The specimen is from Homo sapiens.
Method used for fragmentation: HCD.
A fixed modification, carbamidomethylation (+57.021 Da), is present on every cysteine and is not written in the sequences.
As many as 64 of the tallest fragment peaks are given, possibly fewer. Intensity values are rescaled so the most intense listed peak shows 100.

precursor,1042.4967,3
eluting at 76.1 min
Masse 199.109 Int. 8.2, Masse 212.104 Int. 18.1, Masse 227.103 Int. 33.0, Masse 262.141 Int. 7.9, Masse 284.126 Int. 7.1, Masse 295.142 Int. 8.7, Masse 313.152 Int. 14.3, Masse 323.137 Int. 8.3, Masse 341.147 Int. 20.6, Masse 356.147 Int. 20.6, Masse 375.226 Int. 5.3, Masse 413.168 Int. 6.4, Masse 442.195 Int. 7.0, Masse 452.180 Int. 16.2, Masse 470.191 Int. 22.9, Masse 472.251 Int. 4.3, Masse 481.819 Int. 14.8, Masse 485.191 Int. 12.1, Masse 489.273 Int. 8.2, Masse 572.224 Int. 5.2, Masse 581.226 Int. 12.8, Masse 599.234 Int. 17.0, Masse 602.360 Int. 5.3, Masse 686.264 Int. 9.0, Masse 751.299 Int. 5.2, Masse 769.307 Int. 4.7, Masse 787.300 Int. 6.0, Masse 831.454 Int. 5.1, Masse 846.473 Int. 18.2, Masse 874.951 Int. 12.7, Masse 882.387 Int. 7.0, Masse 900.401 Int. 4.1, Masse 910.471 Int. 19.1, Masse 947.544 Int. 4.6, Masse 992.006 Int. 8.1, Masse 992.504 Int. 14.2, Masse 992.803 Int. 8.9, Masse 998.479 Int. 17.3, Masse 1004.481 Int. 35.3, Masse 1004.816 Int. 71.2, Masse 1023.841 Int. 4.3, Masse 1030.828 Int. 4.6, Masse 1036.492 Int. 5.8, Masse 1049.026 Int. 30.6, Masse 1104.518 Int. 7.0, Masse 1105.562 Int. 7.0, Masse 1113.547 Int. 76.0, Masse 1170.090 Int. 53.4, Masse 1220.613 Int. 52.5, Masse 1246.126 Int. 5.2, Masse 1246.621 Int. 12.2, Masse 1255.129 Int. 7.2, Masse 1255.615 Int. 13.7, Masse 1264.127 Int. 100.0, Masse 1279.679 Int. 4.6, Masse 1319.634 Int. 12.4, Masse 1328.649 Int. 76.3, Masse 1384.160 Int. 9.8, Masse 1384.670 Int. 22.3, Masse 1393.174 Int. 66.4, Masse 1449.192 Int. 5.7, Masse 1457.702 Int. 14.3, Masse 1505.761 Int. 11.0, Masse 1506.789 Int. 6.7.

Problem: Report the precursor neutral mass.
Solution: 3124.468 Da, the result of (m/z minus 1.00728) times 3.

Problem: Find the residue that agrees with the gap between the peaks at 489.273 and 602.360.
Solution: It works out to 113.087, which fits leucine or isoleucine (L/I) (residue mass 113.084).

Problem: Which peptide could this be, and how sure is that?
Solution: GGPEEESTIENYASRPEAFNTPFLNIDK
P(correct): 99%

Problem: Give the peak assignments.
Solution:
m/z 199.109: int(TP)
m/z 212.104: b3
m/z 227.103: int(PE)
m/z 262.141: y2
m/z 284.126: int(GPE)
m/z 313.152: a4
m/z 323.137: b4-H2O
m/z 341.147: b4
m/z 356.147: int(PEE)
m/z 375.226: y3
m/z 413.168: int(GPEE)
m/z 442.195: a5
m/z 452.180: b5-H2O
m/z 470.191: b5
m/z 485.191: int(PEEE)
m/z 489.273: y4
m/z 572.224: int(PEEES)
m/z 581.226: b6-H2O
m/z 599.234: b6
m/z 602.360: y5
m/z 686.264: b7
m/z 769.307: b8-H2O
m/z 846.473: y7
m/z 874.951: y15²⁺
m/z 882.387: b9-H2O
m/z 900.401: b9
m/z 910.471: y16²⁺
m/z 992.006: y17²⁺
m/z 992.504: y17²⁺ 13C
m/z 1004.481: y26³⁺
m/z 1004.816: y26³⁺ 13C
m/z 1036.492: parent-H2O³⁺
m/z 1049.026: y18²⁺
m/z 1113.547: y19²⁺
m/z 1170.090: y20²⁺
m/z 1220.613: y21²⁺
m/z 1255.129: y22-H2O²⁺
m/z 1255.615: y22-NH3²⁺
m/z 1264.127: y22²⁺
m/z 1279.679: y11
m/z 1319.634: y23-H2O²⁺
m/z 1328.649: y23²⁺
m/z 1384.160: y24-H2O²⁺
m/z 1384.670: y24-NH3²⁺
m/z 1393.174: y24²⁺
m/z 1449.192: y25-NH3²⁺
m/z 1457.702: y25²⁺
m/z 1505.761: y13